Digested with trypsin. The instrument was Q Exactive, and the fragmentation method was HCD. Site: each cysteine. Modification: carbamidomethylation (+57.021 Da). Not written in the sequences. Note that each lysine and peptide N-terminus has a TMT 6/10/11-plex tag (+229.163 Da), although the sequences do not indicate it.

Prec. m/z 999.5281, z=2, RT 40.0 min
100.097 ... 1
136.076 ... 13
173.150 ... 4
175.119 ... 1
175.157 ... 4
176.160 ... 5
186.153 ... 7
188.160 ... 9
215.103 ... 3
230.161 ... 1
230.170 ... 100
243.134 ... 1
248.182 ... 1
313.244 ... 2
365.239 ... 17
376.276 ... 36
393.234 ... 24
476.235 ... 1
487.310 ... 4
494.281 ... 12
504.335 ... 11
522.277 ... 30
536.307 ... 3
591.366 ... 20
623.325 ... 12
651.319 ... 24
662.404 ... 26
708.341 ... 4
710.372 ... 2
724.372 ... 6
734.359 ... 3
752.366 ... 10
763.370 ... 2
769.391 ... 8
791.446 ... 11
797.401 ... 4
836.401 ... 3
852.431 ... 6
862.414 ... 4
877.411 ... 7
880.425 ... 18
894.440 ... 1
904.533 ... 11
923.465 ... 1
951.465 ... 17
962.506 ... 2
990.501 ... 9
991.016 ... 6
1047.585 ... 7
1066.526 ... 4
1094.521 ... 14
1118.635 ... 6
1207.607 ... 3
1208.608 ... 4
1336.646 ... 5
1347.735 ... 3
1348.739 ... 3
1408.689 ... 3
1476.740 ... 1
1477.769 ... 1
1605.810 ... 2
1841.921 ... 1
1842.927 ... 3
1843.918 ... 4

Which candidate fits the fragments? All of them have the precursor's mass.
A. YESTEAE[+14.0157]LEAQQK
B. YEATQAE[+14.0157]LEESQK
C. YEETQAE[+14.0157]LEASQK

Answer C: YEETQAE[+14.0157]LEASQK. Count of matched b and y ions: 5 for A, 6 for B and 19 for C.

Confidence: probable
Fragment assignments:
mz,ion
136.076,Imm-Y
215.103,AE[+14.0157] internal
230.170,whole tag
243.134,LE internal
365.239,a1
376.276,y1
393.234,b1
487.310,y2-NH3
494.281,a2
504.335,y2
522.277,b2
591.366,y3
623.325,a3
651.319,b3
662.404,y4
724.372,a4
734.359,b4-H2O
752.366,b4
791.446,y5
852.431,a5
862.414,b5-H2O
880.425,b5
904.533,y6
923.465,a6
951.465,b6
991.016,precursor-NH3^2
1047.585,y7
1066.526,a7
1094.521,b7
1118.635,y8
1207.607,b8
1208.608,b8 iso1
1336.646,b9
1347.735,y10
1348.739,y10 iso1
1605.810,y12